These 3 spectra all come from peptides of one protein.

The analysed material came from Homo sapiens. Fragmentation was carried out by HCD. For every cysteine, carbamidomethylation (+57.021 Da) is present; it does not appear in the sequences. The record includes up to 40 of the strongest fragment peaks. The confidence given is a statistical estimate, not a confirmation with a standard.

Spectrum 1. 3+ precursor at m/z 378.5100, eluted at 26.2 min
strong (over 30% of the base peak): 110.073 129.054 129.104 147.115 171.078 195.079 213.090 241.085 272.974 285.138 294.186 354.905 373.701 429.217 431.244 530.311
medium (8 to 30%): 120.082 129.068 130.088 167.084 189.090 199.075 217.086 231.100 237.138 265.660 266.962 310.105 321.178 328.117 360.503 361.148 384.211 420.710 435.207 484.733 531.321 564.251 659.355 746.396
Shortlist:
  EEESEVHFK 99%
Fragment ions: 147.115 y1 +K, 294.186 y2 +F, 431.244 y3 +H, 530.311 y4 +V, 265.660 y4(2+), 659.355 y5 +E, 746.396 y6 +S, 373.701 y6(2+), 129.104 y1-18, 130.088 y1-17, 321.178 y5-18(2+), 429.217 y7-18(2+), 241.085 b2-18, 231.100 a2, 189.090 internal-ES-28, 199.075 internal-ES-18, 217.086 internal-ES, 237.138 internal-VH, 285.138 internal-HF, 110.073 imm(H), 120.082 imm(F)

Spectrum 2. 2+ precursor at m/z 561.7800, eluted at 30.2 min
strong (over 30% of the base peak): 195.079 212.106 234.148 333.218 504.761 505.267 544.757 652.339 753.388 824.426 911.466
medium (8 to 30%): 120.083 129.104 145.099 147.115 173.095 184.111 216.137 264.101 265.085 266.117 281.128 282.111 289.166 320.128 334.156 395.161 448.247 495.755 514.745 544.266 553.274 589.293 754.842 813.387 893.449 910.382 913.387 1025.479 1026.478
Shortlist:
  NPSATFGDVSK 99%
Fragment ions: 147.115 y1 +K, 234.148 y2 +S, 333.218 y3 +V, 448.247 y4 +D, 505.267 y5 +G, 652.339 y6 +F, 753.388 y7 +T, 824.426 y8 +A, 911.466 y9 +S, 504.761 y10(2+) +P, 212.106 b2 +NP, 129.104 y1-18, 216.137 y2-18, 893.449 y9-18, 495.755 y10-18(2+), 195.079 b2-17, 281.128 b3-18, 282.111 b3-17, 184.111 a2, 553.274 p-17(2+), 145.099 internal-AT-28, 173.095 internal-AT, 320.128 internal-FGD, 120.083 imm(F)

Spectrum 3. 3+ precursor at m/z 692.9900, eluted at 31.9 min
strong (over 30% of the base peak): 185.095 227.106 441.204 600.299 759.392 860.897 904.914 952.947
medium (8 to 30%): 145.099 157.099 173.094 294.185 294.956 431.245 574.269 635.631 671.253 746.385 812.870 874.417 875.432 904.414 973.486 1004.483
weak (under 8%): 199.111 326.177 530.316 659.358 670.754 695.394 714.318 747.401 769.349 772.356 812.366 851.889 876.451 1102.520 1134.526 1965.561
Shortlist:
  ATPSPSSSTQEEESEVHFK 99%
Fragment ions: 294.185 y2 +FK, 431.245 y3 +H, 530.316 y4 +V, 659.358 y5 +E, 746.385 y6 +S, 875.432 y7 +E, 1004.483 y8 +E, 812.366 y14(2+), 860.897 y15(2+) +P, 904.414 y16(2+) +S, 952.947 y17(2+) +P, 635.631 y17(3+), 173.094 b2 +AT, 851.889 y15-18(2+), 145.099 a2, 904.914 y16(2+) iso1

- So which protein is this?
  TOX high mobility group box family member 2 (TOX2, Q96NM4).

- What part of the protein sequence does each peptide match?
  ATPSPSSSTQEEESEVHFK (208-226), EEESEVHFK (218-226), NPSATFGDVSK (277-287).

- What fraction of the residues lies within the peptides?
  Coverage: 30 of 488 residues, 6%.